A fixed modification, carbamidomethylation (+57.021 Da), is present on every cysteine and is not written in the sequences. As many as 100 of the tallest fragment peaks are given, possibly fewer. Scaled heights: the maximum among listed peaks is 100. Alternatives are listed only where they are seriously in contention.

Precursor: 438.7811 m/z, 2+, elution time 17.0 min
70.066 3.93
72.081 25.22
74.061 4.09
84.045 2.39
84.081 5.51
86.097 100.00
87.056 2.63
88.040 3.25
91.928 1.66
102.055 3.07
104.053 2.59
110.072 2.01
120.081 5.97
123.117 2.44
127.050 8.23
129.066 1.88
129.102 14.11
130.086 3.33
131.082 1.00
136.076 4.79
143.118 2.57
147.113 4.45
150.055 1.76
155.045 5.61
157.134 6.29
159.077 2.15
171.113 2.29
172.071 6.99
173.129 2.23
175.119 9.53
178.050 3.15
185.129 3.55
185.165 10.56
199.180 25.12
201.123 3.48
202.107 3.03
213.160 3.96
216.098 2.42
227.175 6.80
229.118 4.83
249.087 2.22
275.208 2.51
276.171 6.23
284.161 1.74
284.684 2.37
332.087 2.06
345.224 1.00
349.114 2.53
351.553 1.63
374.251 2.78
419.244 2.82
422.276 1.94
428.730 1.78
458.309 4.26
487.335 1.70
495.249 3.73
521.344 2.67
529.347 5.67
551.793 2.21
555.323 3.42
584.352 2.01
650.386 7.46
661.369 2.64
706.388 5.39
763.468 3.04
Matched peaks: {"y1+": 147.113, "y2+": 275.208, "y3+": 422.276, "y4+": 521.344, "y5+": 650.386, "y6+": 763.468, "b2+": 227.175, "y1-H2O+": 129.102, "y1-NH3+": 130.086, "a2+": 199.180, "EV-CO internal": 201.123, "EV internal": 229.118, "FK internal": 276.171, "Imm-V": 72.081, "Imm-E-H2O": 84.045, "Imm-K-NH3": 84.081, "Imm-L/I": 86.097, "Imm-E": 102.055, "Imm-F": 120.081}
Peptide call: LLEVFKK
Confidence: confident, 99%
Molecular formula: C43H73N9O10 | Theoretical neutral mass: 875.5480 Da | Error: -0.4 ppm | Explained intensity: 59% | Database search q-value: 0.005 | Neutral mass: 875.548 Da | Order not fixed by the main ion series: none

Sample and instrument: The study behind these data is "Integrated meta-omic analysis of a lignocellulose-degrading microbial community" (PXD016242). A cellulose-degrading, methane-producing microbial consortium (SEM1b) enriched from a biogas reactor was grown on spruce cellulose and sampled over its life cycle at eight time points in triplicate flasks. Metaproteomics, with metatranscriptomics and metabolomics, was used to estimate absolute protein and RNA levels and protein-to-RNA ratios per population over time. Conditions of this sample: organism: SEM1b microbial consortium (Ruminiclostridium thermocellum, Coprothermobacter proteolyticus, Methanothermobacter thermautotrophicus and others); material: cells from culture; medium: spruce cellulose medium; time: 13 h. Digestion enzyme: trypsin. Instrument = Q Exactive; fragmentation = HCD.